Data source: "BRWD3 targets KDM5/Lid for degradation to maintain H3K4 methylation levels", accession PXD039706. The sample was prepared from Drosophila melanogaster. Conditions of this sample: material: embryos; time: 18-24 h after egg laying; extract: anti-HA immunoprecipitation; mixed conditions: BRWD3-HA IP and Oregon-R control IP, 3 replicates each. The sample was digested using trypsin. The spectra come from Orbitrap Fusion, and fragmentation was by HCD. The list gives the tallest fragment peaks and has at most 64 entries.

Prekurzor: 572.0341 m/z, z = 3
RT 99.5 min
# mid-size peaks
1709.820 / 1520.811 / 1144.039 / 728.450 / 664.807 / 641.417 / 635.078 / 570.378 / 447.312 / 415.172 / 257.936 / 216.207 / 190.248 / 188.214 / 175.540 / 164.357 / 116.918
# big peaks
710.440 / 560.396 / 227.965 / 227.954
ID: (+229.16)-AIVGASLAEILAK(+229.16)
Estimated probability: 0.90
Modified residues: a TMT 6/10/11-plex tag on the N-terminus and a TMT 6/10/11-plex tag on K13 | Formula: C73[13C]8H142N16[15N]2O21 | Monoisotopic mass: 1713.0806 Da | Error: -0.1 ppm | Protein match: Large ribosomal subunit protein eL24 (RpL24, Q9VJY6) | Protein's organism: Drosophila melanogaster | Measured neutral mass: 1713.080 Da | Residues whose order the peaks leave open: A1-G4, L7-I10, A12-K13
Fragment assignments:
447.312 y2
560.396 y3
570.378 b4
641.417 b5
728.450 b6
710.440 b6-H2O